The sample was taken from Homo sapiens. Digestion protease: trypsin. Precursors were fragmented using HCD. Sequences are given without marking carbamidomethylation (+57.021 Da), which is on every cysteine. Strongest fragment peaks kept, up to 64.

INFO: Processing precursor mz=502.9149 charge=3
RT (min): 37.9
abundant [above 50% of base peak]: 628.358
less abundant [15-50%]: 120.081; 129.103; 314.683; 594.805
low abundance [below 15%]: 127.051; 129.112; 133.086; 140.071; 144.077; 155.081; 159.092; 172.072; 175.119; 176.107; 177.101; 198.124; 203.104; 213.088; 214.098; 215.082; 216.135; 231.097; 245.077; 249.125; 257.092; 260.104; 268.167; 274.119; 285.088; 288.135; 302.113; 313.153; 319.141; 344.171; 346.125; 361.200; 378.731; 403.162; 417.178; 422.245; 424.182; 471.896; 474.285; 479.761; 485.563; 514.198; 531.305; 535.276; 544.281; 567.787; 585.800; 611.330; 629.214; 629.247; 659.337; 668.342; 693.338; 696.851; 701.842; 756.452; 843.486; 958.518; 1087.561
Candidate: NGFTEDSKPGIWR
Confidence in the match: 99%
Not ruled out: none
Mods: none
Molecular formula: C67H99N19O21
Precursor error: -2.3 ppm
Intensity explained: 78%
Cleavages seen: 12 of 12
Source protein: E3 ubiquitin-protein ligase pellino homolog 1 (PELI1, Q96FA3)
Species: Homo sapiens
Assignments:
  120.08 F immonium
  144.08 a2
  155.08 int(PG)
  159.09 W immonium
  172.07 b2
  175.12 y1
  198.12 int(SK-H2O)
  203.10 int(TE-CO)
  213.09 int(TE-H2O)
  216.14 int(SK)
  231.10 int(TE)
  245.08 int(ED)
  249.13 int(FT)
  268.17 int(PGI)
  302.11 b3-NH3
  314.68 y5 2+
  319.14 b3
  344.17 y2-NH3
  346.13 int(TED)
  361.20 y2
  378.73 y6 2+
  403.16 b4-NH3
  422.25 y7 2+
  474.29 y3
  479.76 y8 2+
  531.31 y4
  535.28 y9-H2O 2+
  544.28 y9 2+
  585.80 y10-H2O 2+
  594.81 y10 2+
  611.33 y5-NH3
  628.36 y5
  659.34 y11-H2O 2+
  668.34 y11 2+
  696.85 y12 2+
  756.45 y6
  843.49 y7
  958.52 y8
  1087.56 y9